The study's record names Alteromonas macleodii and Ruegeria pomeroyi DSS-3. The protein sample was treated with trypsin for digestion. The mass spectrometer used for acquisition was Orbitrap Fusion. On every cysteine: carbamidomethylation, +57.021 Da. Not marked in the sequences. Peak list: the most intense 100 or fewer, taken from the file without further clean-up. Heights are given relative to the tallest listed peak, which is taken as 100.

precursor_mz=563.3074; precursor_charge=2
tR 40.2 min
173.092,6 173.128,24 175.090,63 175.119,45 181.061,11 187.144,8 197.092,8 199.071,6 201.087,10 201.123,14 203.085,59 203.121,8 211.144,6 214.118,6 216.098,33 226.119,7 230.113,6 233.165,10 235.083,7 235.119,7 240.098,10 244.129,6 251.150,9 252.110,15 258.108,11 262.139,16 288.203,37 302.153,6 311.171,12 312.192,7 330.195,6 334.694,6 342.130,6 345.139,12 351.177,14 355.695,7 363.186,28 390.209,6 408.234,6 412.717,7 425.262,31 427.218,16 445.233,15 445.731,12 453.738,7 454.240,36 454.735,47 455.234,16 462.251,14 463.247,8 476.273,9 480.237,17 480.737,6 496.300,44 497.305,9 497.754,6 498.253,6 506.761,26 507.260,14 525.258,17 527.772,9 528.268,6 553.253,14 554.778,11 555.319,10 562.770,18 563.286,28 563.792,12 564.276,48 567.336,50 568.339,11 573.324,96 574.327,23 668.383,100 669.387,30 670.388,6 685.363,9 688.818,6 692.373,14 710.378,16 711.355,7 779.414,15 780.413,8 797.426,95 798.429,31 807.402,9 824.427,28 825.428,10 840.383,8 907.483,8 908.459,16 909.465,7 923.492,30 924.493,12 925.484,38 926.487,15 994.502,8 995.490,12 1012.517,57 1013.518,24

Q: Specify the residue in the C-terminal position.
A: Arginine (R).

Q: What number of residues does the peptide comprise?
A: It has 10 residues.

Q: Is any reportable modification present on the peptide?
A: No reportable modification.

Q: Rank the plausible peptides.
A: ISQETAAHLR
Probability: 0.90
Alternative assignments: nothing close

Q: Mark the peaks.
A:
m/z 175.119: y1
m/z 288.203: y2
m/z 425.262: y3
m/z 496.300: y4
m/z 567.336: y5
m/z 668.383: y6
m/z 334.694: y6^2
m/z 797.426: y7
m/z 925.484: y8
m/z 463.247: y8^2
m/z 1012.517: y9
m/z 506.761: y9^2
m/z 201.123: b2
m/z 408.234: y3-NH3
m/z 779.414: y7-H2O
m/z 390.209: y7-H2O^2
m/z 908.459: y8-NH3
m/z 454.240: y8-H2O^2
m/z 454.735: y8-NH3^2
m/z 994.502: y9-H2O
m/z 995.490: y9-NH3
m/z 497.754: y9-H2O^2
m/z 311.171: b3-H2O
m/z 173.128: a2
m/z 173.092: internal TA
m/z 216.098: internal SQ
m/z 226.119: internal TAA-H2O
m/z 230.113: internal QE-CO
m/z 240.098: internal QE-H2O
m/z 244.129: internal TAA
m/z 251.150: internal HL
m/z 258.108: internal QE
m/z 345.139: internal SQE
m/z 455.234: y8-NH3^2 M+1
m/z 497.305: y4 M+1
m/z 498.253: y9-H2O^2 M+1
m/z 507.260: y9^2 M+1
m/z 568.339: y5 M+1
m/z 669.387: y6 M+1
m/z 670.388: y6 M+2
m/z 780.413: y7-H2O M+1
m/z 798.429: y7 M+1
m/z 909.465: y8-NH3 M+1
m/z 926.487: y8 M+1
m/z 1013.518: y9 M+1
Apparently also in the isolation window: AMVNHPLTDK, charge 2, m/z 563.29; its peaks: b2 203.085, y2 262.139, b3 302.153, y3 363.186, y4 476.273, b5 553.253, y5 573.324, y6 710.378, y7 824.427, y8 923.492